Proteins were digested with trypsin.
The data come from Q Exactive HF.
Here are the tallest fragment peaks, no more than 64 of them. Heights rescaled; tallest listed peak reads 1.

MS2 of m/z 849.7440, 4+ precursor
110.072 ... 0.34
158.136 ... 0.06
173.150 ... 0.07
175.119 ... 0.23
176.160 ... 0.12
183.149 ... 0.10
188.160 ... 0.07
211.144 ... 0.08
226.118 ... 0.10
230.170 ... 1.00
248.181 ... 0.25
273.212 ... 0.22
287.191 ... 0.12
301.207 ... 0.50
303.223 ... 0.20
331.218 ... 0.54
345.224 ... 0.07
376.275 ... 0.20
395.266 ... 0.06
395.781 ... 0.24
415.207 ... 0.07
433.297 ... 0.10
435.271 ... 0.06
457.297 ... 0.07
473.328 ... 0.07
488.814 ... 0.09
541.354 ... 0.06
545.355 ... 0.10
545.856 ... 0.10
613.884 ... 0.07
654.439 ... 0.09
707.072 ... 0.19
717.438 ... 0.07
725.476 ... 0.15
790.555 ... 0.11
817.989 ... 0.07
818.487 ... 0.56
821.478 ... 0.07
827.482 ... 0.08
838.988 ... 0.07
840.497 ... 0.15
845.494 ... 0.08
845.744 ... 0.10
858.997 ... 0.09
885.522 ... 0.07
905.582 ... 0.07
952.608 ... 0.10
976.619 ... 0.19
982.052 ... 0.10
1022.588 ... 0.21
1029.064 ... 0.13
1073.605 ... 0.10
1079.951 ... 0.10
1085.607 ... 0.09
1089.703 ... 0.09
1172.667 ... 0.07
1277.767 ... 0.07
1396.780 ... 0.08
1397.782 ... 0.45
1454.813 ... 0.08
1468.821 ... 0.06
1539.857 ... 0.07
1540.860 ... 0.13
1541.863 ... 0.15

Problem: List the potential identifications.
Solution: (+229.16)-TPILAINPIDRPGEPENLHIADK(+229.16)GK(+229.16) (firm)

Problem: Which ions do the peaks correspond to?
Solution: intact tag (230.170), b1 (331.218), imm(H) (110.072), y3++ (395.781), y24+++ (1022.588), y1 (376.275), a1 (303.223), y15+++ (707.072), y5 (976.619), y11++ (840.497), b5 (725.476), b17++ (1029.064), y3 (790.555), internal PI-CO (183.149), y6++ isotope (545.856), p-NH3++++ isotope (845.744), y14++ (982.052), y6++ (545.355), b7 (952.608), y2 (433.297), b4 (654.439), b18++ (1085.607), y5++ (488.814), b14++ (858.997), y6 (1089.703), p-NH3++++ (845.494), internal PI (211.144), y7++ (613.884), b10 (1277.767), b11++ (717.438), y4 (905.582), internal PILA (395.266), b3 (541.354), internal LHIA (435.271)

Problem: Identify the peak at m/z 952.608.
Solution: What appears at m/z 952.608 is b7, namely the first 7 residues (TPILAIN), charge 1+.

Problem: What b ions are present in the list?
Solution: b1, b3, b4, b5, b7, b10, b11, b14, b17 and b18.